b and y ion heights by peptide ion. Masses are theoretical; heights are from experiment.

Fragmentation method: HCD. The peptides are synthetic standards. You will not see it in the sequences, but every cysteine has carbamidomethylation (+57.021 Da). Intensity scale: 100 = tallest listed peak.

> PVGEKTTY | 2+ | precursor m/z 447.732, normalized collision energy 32
<pre>
182.081 | 46 y1
197.128 | 55 b2
254.150 | 10 b3
283.129 | 30 y2
306.671 | 5 b6²⁺
357.195 | 8 b7²⁺
383.193 | 19 b4
384.177 | 5 y3
399.206 | 3 y7²⁺
511.287 | 13 b5
512.271 | 36 y4
612.335 | 7 b6
641.314 | 8 y5
698.336 | 100 y6
713.383 | 6 b7
797.404 | 56 y7
</pre>

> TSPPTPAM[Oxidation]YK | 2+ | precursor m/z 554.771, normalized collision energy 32
<pre>
147.113 | 1 y1
189.087 | 3 b2
310.176 | 1 y2
313.154 | 1 y5²⁺
363.678 | 1 y6²⁺
412.205 | 13 y7²⁺
460.731 | 100 y8²⁺
625.301 | 12 y5
726.349 | 4 y6
823.402 | 17 y7
920.455 | 6 y8
</pre>

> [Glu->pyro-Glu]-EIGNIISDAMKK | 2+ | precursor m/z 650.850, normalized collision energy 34
<pre>
147.113 | 14 y1
225.123 | 19 b2
275.208 | 28 y2
282.145 | 7 b3
396.188 | 76 b4
396.718 | 1 y7²⁺
406.248 | 12 y3
453.260 | 4 y8²⁺
477.285 | 26 y4
509.272 | 95 b5
510.281 | 20 y9²⁺
538.792 | 7 y10²⁺
592.312 | 13 y5
622.356 | 8 b6
679.344 | 99 y6
709.388 | 1 b7
792.428 | 100 y7
895.452 | 1 b9
905.512 | 22 y8
1019.555 | 2 y9
1076.577 | 3 y10
</pre>

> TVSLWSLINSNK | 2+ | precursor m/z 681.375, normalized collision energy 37
<pre>
147.113 | 6 y1
201.123 | 100 b2
261.156 | 16 y2
288.155 | 41 b3
348.188 | 28 y3
401.239 | 3 b4
462.231 | 66 y4
575.315 | 37 y5
587.319 | 9 b5
674.351 | 2 b6
688.399 | 21 y6
775.431 | 54 y7
961.510 | 39 y8
1074.594 | 6 y9
1161.626 | 22 y10
</pre>

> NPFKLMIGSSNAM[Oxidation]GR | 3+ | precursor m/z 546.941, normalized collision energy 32
<pre>
175.119 | 11 y1
212.103 | 10 b2
225.610 | 4 y4²⁺
232.140 | 23 y2
244.137 | 3 b4²⁺
282.632 | 7 y5²⁺
326.148 | 11 y6²⁺
359.171 | 13 b3
369.664 | 4 y7²⁺
379.176 | 29 y3
422.741 | 3 b7²⁺
450.213 | 52 y4
454.716 | 5 y9²⁺
487.266 | 5 b4
564.256 | 58 y5
600.350 | 22 b5
640.826 | 9 y12²⁺
651.288 | 49 y6
714.360 | 23 y13²⁺
738.320 | 30 y7
762.887 | 5 y14²⁺
795.341 | 100 y8
901.496 | 3 b8
908.425 | 15 y9
1039.466 | 4 y10
1152.550 | 3 y11
</pre>

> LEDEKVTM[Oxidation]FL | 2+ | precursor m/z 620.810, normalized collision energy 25
<pre>
132.102 | 37 y1
243.134 | 94 b2
279.170 | 57 y2
426.206 | 23 y3
481.729 | 13 b8²⁺
527.253 | 10 y4
555.263 | 36 b9²⁺
714.367 | 11 b6
754.417 | 10 y6
815.415 | 16 b7
883.459 | 13 y7
962.450 | 71 b8
998.486 | 100 y8
1109.518 | 33 b9
1127.529 | 24 y9
</pre>

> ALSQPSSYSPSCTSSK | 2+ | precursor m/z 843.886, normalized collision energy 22
<pre>
185.128 | 15 b2
272.160 | 4 b3
321.177 | 2 y3
400.219 | 17 b4
422.225 | 2 y4
497.272 | 1 b5
582.255 | 1 y5
584.304 | 2 b6
644.280 | 37 y12²⁺
671.336 | 2 b7
708.309 | 10 y13²⁺
751.825 | 16 y14²⁺
766.340 | 16 y7
834.399 | 6 b8
853.372 | 18 y8
921.431 | 4 b9
1016.435 | 10 y9
1103.467 | 6 y10
1190.499 | 6 y11
1287.552 | 100 y12
1502.643 | 2 y14
</pre>

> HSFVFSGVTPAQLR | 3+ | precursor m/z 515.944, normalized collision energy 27
<pre>
175.119 | 2 y1
225.098 | 4 b2
288.203 | 2 y2
292.679 | 38 y5²⁺
309.655 | 2 b5²⁺
343.203 | 19 y6²⁺
372.167 | 3 b3
381.682 | 1 b7²⁺
416.262 | 4 y3
431.216 | 2 b8²⁺
471.235 | 12 b4
481.740 | 21 b9²⁺
487.299 | 9 y4
584.352 | 100 y5
618.303 | 8 b5
661.367 | 3 y12²⁺
685.399 | 34 y6
705.336 | 3 b6
762.357 | 38 b7
784.468 | 2 y7
841.489 | 3 y8
861.425 | 21 b8
928.521 | 2 y9
962.473 | 4 b9
</pre>

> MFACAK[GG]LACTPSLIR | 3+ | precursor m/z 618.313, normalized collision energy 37
<pre>
175.119 | 20 y1
279.116 | 28 b2
288.203 | 7 y2
293.190 | 8 y5²⁺
350.153 | 14 b3
401.287 | 6 y3
488.319 | 18 y4
510.184 | 3 b4
581.221 | 3 b5
585.372 | 100 y5
686.420 | 28 y6
823.359 | 2 b6
846.450 | 51 y7
917.487 | 76 y8
1030.571 | 48 y9
1272.709 | 9 y10
1343.746 | 7 y11
</pre>

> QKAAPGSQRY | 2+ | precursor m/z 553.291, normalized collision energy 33
<pre>
257.161 | 2 b2
328.198 | 7 b3
354.177 | 6 y6²⁺
399.235 | 4 b4
462.754 | 4 b9²⁺
489.262 | 4 y9²⁺
553.273 | 48 y4
610.294 | 10 y5
707.347 | 100 y6
778.384 | 29 y7
849.421 | 60 y8
</pre>

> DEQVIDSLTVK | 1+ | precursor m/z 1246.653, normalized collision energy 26
<pre>
147.113 | 2 y1
246.181 | 3 y2
347.229 | 21 y3
373.135 | 29 b3
460.313 | 19 y4
472.204 | 64 b4
547.345 | 100 y5
585.288 | 41 b5
662.372 | 45 y6
700.315 | 19 b6
775.456 | 28 y7
787.347 | 41 b7
874.524 | 8 y8
900.431 | 29 b8
1001.479 | 42 b9
1002.583 | 12 y9
1100.547 | 10 b10
1131.626 | 30 y10
</pre>

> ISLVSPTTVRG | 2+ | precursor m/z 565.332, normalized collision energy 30
<pre>
201.123 | 21 b2
232.140 | 1 y2
314.207 | 14 b3
315.682 | 6 y6²⁺
359.198 | 7 y7²⁺
413.276 | 6 b4
432.257 | 1 y4
465.274 | 1 y9²⁺
527.816 | 1 b10²⁺
533.304 | 3 y5
630.357 | 54 y6
717.389 | 100 y7
816.457 | 46 y8
929.541 | 17 y9
1016.573 | 19 y10
</pre>

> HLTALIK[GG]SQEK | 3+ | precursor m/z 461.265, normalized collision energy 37
<pre>
147.113 | 23 y1
251.150 | 94 b2
276.155 | 24 y2
352.198 | 26 b3
367.196 | 1 y5²⁺
404.214 | 11 y3
423.235 | 100 b4
423.738 | 2 y6²⁺
491.246 | 99 y4
536.319 | 93 b5
649.403 | 18 b6
733.384 | 49 y5
846.468 | 10 y6
</pre>